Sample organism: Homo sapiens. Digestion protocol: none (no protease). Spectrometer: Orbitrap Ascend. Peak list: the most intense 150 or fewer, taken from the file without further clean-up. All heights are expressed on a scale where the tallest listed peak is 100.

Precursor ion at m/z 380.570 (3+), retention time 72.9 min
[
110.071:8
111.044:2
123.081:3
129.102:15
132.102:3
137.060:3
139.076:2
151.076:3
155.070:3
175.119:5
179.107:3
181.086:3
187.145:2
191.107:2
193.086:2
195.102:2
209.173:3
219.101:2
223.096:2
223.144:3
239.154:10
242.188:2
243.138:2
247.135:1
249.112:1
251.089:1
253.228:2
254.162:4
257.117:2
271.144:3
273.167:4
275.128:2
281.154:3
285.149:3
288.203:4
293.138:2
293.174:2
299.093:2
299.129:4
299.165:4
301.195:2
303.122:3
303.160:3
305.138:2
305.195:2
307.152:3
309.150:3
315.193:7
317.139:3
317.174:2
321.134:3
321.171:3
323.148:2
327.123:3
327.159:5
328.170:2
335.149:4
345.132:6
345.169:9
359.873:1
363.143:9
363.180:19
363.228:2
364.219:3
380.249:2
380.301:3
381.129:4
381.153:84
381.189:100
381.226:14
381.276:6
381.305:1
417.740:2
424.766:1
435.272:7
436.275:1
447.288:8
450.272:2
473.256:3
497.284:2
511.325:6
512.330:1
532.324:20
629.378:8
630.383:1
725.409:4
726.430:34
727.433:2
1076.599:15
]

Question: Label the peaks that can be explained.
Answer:
- 175.119: y1+ +R
- 288.203: y2+ +L
- 435.272: y3+ +F
- 532.324: y4+ +P
- 629.378: y5+ +P
- 315.193: y5++
- 726.430: y6+ +P
- 511.325: b5+
- 436.275: y3+ 13C
- 512.330: b5+ 13C
- 630.383: y5+ 13C
- 727.433: y6+ 13C

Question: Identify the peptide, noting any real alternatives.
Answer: ATLKPPPFLR, secure